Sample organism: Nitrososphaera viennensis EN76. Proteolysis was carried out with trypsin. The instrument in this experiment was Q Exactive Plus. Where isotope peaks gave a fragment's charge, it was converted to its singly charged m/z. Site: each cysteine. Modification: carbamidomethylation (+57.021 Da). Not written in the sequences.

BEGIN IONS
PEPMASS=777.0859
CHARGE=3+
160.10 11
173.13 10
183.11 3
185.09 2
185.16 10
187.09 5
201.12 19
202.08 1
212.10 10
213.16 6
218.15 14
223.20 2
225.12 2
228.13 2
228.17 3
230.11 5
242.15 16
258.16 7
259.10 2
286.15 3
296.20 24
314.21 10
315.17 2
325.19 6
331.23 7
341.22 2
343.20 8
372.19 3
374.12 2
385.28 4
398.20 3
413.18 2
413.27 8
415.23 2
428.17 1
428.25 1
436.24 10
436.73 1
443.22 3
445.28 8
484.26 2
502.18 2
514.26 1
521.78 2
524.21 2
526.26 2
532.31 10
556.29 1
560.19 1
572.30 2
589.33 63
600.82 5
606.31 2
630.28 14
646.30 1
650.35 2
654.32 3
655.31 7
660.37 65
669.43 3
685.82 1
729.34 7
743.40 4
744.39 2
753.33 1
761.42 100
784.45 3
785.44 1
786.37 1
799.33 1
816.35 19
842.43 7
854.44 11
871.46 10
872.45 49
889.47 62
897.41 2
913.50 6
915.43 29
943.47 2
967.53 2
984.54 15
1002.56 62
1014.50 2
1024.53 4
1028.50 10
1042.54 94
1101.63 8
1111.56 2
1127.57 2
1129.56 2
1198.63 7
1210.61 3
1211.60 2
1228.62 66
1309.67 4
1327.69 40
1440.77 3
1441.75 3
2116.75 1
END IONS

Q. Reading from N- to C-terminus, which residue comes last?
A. Lysine (K).

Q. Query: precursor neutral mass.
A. Applying (m/z − 1.00728) × 3 yields 2328.236 Da.

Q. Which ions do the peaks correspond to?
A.
218.15  y2 +AK
331.23  y3 +L
445.28  y4 +N
532.31  y5 +S
589.33  y6 +G
660.37  y7 +A
761.42  y8 +T
889.47  y9 +Q
1002.56  y10 +I
1101.63  y11 +V
201.12  b2 +VT
314.21  b3 +I
413.27  b4 +V
669.43  b6 +KQ
784.45  b7 +D
913.50  b8 +E
1042.54  b9 +E
521.78  b9++
1228.62  b10 +W
1327.69  b11 +V
1440.77  b12 +I
428.25  y4-NH3
572.30  y6-NH3
743.40  y8-H2O
744.39  y8-NH3
871.46  y9-H2O
872.45  y9-NH3
436.24  y9-H2O++
436.73  y9-NH3++
984.54  y10-H2O
183.11  b2-H2O
296.20  b3-H2O
1024.53  b9-H2O
1210.61  b10-H2O
1211.60  b10-NH3
173.13  a2
385.28  a4
185.16  IV-CO internal
202.08  SN internal
212.10  QT-H2O internal
213.16  IV internal
228.13  NL internal
228.17  VK internal
230.11  QT internal
242.15  IQ internal
258.16  WV-CO internal
259.10  GSN internal
286.15  WV internal
315.17  SNL internal
325.19  IQT-H2O internal
341.22  VIQ internal
343.20  IQT internal
372.19  KQD internal
374.12  DEE internal
560.19  DEEW internal

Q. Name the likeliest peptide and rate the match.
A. VTIVKQDEEWVIQTAGSNLAK 0.99

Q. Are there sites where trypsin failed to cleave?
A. 1, located after K5.

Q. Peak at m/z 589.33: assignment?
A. Ion y6 is the peak at m/z 589.33: the last 6 residues (GSNLAK), charge 1+.

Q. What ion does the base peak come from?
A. The peak at m/z 761.42 is assigned to y8, which represents the last 8 residues (TAGSNLAK), charge 1+.